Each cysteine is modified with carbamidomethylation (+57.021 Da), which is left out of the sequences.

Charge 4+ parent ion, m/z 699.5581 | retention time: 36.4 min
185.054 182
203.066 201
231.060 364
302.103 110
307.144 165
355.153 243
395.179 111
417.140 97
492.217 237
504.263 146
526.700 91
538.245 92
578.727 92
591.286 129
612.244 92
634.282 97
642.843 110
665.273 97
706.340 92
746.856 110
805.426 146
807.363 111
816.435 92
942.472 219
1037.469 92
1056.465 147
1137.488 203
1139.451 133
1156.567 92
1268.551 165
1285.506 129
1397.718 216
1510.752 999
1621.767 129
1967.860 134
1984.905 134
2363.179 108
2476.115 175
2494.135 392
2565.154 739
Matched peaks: 203.066 (a2); 231.060 (b2); 302.103 (b3); 307.144 (y2); 492.217 (y4); 591.286 (y5); 746.856 (y13-H2O++); 805.426 (y7); 942.472 (y8); 1156.567 (y10); 1510.752 (y13); 1621.767 (y14-NH3); 1967.860 (y18-NH3); 1984.905 (y18); 2476.115 (y22-H2O); 2494.135 (y22); 2565.154 (y23)
Sequence: DDADWAHGDSSQPEQVDHTLVGQCK - highly likely, 90%
PTMs: only the fixed ones
Chemical formula: C115H171N35O45S
Theoretical neutral mass: 2794.1889 Da
Precursor mass error: +5.1 ppm
Explained intensity: 60%
Cleavages seen: 10 of 24
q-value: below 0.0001
Protein: Meprin A subunit alpha (Mep1a, P28825)
Location: 284-308
Taxon: Mus musculus
Precursor neutral mass: 2794.203 Da

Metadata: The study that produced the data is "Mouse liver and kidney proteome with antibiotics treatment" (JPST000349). Derived from Mus musculus. Sample conditions: material: kidney. The proteins underwent trypsin digestion. Acquisition instrument: TripleTOF 5600.